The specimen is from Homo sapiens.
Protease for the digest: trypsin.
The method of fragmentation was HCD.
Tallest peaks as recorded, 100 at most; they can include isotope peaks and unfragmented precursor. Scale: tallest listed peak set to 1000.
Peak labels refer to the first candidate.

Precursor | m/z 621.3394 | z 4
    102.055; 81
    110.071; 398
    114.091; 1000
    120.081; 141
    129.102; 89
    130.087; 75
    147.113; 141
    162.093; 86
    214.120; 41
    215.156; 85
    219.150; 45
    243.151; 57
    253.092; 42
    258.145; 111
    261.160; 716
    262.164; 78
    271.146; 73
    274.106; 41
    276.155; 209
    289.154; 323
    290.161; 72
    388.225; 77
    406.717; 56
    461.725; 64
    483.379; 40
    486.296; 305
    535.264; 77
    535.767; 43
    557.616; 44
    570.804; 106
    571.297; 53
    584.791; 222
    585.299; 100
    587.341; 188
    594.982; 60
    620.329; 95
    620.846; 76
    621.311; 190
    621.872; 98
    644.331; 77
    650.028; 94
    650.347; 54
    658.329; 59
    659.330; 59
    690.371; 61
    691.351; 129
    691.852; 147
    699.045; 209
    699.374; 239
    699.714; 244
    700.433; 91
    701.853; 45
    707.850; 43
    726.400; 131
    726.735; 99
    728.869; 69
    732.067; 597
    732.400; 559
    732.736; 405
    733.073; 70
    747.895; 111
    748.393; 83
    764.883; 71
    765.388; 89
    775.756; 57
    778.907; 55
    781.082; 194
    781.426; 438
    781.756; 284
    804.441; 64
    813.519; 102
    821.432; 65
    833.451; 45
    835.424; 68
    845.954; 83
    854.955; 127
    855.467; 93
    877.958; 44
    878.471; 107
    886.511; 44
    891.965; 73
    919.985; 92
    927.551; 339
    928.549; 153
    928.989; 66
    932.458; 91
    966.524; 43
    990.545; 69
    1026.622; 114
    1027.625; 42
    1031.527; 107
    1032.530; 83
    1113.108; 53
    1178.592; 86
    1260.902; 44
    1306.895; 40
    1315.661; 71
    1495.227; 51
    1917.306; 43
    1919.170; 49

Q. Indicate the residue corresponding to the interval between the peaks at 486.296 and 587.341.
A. The residue mass of threonine (T) is 101.048, which matches the gap of 101.045.

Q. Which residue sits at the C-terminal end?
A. The residue is lysine (K).

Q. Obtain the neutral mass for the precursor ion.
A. First m/z − 1.00728, then × 4: 2481.328 Da.

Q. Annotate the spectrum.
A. 147.113: y1 +K, 276.155: y2 +E, 486.296: y4 +PL, 587.341: y5 +T, 700.433: y6 +I, 813.519: y7 +L, 927.551: y8 +N, 1026.622: y9 +V, 690.371: y12++ +TDH, 650.028: y17+++, 699.045: y18+++ +F, 732.067: y19+++ +V, 781.082: y20+++ +F, 289.154: b2 +(ac)-VF, 388.225: b3 +V, 728.869: b12++, 835.424: b14++ +VN, 891.965: b15++ +L, 594.982: b15+++, 129.102: y1-H2O, 130.087: y1-NH3, 258.145: y2-H2O, 271.146: b2-H2O, 114.091: a1, 261.160: a2, 214.120: internal VN, 253.092: internal DH, 102.055: immonium E, 110.071: immonium H, 120.081: immonium F, 262.164: a2 isotope, 290.161: b2 isotope, 699.374: y18+++ isotope, 699.714: y18+++ 2nd isotope, 732.400: y19+++ isotope, 732.736: y19+++ 2nd isotope, 733.073: y19+++ 3rd isotope, 928.549: y8 isotope, 1027.625: y9 isotope

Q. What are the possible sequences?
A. (ac)-VFVFPRESVTDHVNLITPLEK
Reliability: confident, 99%
Other candidates: none

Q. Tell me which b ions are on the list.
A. b2, b3, b12, b14 and b15.